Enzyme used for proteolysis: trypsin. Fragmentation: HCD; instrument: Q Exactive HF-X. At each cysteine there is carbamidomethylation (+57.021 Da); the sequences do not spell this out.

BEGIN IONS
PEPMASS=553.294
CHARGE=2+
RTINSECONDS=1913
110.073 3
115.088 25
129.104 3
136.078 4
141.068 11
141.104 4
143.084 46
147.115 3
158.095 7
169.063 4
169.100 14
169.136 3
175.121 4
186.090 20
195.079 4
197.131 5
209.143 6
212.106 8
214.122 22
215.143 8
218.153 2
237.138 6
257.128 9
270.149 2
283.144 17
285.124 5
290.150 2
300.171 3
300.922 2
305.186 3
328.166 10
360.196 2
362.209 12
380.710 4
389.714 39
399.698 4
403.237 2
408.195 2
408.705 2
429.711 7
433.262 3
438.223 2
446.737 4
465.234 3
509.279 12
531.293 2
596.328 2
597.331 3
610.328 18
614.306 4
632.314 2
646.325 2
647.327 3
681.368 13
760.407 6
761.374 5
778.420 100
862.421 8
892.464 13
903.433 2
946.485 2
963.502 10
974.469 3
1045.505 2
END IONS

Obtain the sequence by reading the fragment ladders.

At charge 2+, a precursor m/z of 553.294 gives a neutral mass of 1104.573 Da.

y series, C-terminal end first, starting from the mass of water plus a proton (19.018):
y1 147.115: +128.097 = K
y2 218.153: +71.038 = A
y3 305.186: +87.033 = S
y4 362.209: +57.023 = G
y5 509.279: +147.070 = F
y6 610.328: +101.049 = T
y7 681.368: +71.040 = A
y8 778.420: +97.052 = P
y9 892.464: +114.044 = N
y10 963.502: +71.038 = A
Last y -> MH+ (whole peptide): 142.08 = possibly A + A

b ions read from the N-terminal end; the starting point is a proton (1.007):
b2 143.084: +142.077 = possibly A + A
b3 214.122: +71.038 = A
b4 328.166: +114.044 = N

These steps get as far as {142.077}ANPATFGSAK, leaving the gaps open.

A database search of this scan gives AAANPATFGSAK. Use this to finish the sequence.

The gap of 142.077 is AA, calculated 142.074.
The peptide's calculated mass is 1104.556 Da.

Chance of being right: 99%
Fragment ions:
y1 147.115
y2 218.153
y3 305.186
y4 362.209
y5 509.279
y6 610.328
y7 681.368
y8 778.420
y8^2 389.714
y9 892.464
y9^2 446.737
y10 963.502
b2 143.084
b3 214.122
b4 328.166
y1-H2O 129.104
y8-H2O 760.407
y8-H2O^2 380.710
y9-NH3^2 438.223
y10-NH3 946.485
b5-NH3 408.195
a2 115.088
a4 300.171
internal PA-CO 141.104
internal AN-CO 158.095
internal PA 169.100
internal AN 186.090
internal NP 212.106
internal AAN 257.128
internal PAT 270.149
internal ANP 283.144